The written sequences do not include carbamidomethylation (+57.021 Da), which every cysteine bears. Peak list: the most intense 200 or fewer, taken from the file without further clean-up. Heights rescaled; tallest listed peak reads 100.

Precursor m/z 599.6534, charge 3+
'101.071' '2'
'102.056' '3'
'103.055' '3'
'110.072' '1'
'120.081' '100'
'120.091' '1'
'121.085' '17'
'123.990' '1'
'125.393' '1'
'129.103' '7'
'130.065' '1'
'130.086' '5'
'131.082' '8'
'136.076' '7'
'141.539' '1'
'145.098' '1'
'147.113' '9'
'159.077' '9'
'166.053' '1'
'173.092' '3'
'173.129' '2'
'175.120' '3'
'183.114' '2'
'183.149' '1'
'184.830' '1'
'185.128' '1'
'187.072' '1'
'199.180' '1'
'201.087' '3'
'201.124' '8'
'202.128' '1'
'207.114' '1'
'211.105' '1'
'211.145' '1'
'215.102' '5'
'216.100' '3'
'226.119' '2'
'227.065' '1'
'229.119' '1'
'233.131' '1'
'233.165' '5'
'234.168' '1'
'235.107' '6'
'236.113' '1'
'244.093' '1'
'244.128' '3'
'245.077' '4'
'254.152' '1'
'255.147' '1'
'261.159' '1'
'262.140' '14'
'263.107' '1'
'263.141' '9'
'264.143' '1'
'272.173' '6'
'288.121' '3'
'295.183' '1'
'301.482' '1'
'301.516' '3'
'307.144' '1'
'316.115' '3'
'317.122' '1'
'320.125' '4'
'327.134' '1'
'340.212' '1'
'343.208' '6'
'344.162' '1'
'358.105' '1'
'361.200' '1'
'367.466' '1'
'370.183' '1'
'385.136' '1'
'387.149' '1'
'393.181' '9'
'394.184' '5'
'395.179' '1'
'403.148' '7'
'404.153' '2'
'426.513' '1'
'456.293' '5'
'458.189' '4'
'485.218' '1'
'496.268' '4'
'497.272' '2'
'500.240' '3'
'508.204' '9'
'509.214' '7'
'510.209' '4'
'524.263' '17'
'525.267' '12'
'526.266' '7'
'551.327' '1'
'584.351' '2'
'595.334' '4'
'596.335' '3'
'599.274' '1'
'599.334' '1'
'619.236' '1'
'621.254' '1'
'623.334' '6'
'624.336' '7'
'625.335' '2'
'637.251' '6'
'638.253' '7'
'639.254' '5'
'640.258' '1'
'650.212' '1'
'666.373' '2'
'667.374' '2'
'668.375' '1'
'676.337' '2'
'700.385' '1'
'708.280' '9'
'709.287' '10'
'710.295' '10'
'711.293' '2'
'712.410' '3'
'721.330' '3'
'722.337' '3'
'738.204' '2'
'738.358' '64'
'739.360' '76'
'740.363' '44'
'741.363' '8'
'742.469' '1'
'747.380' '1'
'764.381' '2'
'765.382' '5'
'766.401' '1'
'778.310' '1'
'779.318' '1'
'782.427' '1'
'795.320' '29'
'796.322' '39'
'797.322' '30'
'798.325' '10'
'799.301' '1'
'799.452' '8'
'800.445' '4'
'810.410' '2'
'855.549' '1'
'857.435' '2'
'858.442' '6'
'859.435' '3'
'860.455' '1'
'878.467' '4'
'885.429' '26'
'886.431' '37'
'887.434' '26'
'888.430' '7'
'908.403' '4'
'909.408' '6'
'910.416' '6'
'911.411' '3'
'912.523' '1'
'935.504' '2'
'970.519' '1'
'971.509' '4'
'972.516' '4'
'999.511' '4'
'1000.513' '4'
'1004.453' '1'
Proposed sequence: EVDQASLAAISQQLAPR (prob. 90%)
Precursor error: -2.5 ppm; Explained intensity: 8%; Bonds covered: 9 of 16; From protein: Talin-1 (TLN1, P54939); Taxon: Gallus gallus; Precursor neutral mass: 1795.938 Da; Order taken from the database: E1-V2, D3-A9
Explained peaks:
m/z 101.071: immonium Q
m/z 102.056: a1
m/z 175.120: y1
m/z 201.124: a2
m/z 202.128: a2+i
m/z 211.105: b2-18
m/z 229.119: b2
m/z 255.147: y2-17
m/z 272.173: y2
m/z 343.208: y3
m/z 456.293: y4
m/z 584.351: y5
m/z 712.410: y6
m/z 782.427: y7-17
m/z 799.452: y7
m/z 857.435: a9
m/z 885.429: b9
m/z 912.523: y8
Probable second peptide in the scan: RFGYVDFLSAEDMDK [z=3] - y1 147.113, y2 262.140, b3 361.200, y3 393.181, y4 508.204, b4 524.263, b5 623.334, y5 637.251, b6 738.358, y7 795.320, y8 908.403

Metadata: Sample conditions: organism: Gallus gallus; fraction: high-pH fraction 7. enzyme=trypsin. Precursors were fragmented using HCD; instrument: Q Exactive.